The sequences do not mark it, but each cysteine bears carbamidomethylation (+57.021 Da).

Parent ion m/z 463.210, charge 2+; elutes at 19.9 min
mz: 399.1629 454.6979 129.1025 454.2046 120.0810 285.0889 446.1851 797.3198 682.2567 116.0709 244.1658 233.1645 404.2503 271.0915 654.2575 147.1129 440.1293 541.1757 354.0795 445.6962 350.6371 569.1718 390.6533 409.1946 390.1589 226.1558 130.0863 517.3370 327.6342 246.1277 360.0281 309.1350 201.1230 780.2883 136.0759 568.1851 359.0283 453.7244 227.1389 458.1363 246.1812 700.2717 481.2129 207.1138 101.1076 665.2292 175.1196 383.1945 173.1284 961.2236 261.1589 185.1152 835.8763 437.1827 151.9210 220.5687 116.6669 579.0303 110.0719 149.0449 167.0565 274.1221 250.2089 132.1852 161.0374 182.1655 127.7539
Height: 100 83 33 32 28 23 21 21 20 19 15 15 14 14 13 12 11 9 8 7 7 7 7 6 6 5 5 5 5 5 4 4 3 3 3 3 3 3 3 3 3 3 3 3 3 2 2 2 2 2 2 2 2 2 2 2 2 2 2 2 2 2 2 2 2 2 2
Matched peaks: 147.1129 (y1 +K), 244.1658 (y2 +P), 383.1945 (y6++), 274.1221 (b2 +CL), 569.1718 (b4 +QE(ca)), 682.2567 (b5 +I), 129.1025 (y1-H2O), 130.0863 (y1-NH3), 226.1558 (y2-H2O), 227.1389 (y2-NH3), 665.2292 (b5-NH3), 246.1277 (a2), 541.1757 (a4), 654.2575 (a5), 454.2046 (prec-H2O++), 454.6979 (prec-NH3++), 101.1076 (imm. K)
Candidate: CLQEIPK and a calcium ion in place of two protons (+37.947 Da), position not fixed by the fragments (75%)
Neutral mass: 924.405 Da

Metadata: Origin (species): Salmo salar. The sample: material: blood serum. Digestion of the proteins employed trypsin. The instrument was Q Exactive, and the fragmentation method was HCD.